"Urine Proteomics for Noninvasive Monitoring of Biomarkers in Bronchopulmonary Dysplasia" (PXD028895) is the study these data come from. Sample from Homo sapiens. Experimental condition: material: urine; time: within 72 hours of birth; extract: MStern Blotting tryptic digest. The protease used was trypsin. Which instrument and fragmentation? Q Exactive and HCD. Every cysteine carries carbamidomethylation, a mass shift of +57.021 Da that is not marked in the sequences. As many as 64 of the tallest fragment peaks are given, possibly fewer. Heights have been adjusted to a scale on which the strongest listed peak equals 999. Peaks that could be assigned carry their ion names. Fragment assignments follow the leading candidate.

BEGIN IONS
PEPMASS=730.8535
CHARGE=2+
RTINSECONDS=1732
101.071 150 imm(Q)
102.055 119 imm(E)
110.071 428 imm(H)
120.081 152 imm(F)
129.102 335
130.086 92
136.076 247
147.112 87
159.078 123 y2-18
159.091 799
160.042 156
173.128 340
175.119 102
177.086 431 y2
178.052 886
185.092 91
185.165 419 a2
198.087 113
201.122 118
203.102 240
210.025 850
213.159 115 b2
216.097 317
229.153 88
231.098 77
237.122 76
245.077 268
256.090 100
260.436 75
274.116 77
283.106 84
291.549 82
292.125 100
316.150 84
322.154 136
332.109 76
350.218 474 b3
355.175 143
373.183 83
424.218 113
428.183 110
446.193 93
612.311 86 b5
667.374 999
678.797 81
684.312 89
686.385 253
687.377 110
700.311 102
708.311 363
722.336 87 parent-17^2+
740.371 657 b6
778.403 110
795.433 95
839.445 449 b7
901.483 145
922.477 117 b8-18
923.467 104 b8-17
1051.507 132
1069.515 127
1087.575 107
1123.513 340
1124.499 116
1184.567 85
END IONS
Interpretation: VLHFDQVTENTTG - very strong, 99%
PTMs: none; Formula: C63H97N17O23; Error: -1.3 ppm; Explained intensity: 28%; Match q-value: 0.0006; Observed mass: 1459.692 Da; Specificity: one end was not made by the enzyme; Order not fixed by the main ion series: V1-L2, F4-D5, T8-T11, T12-G13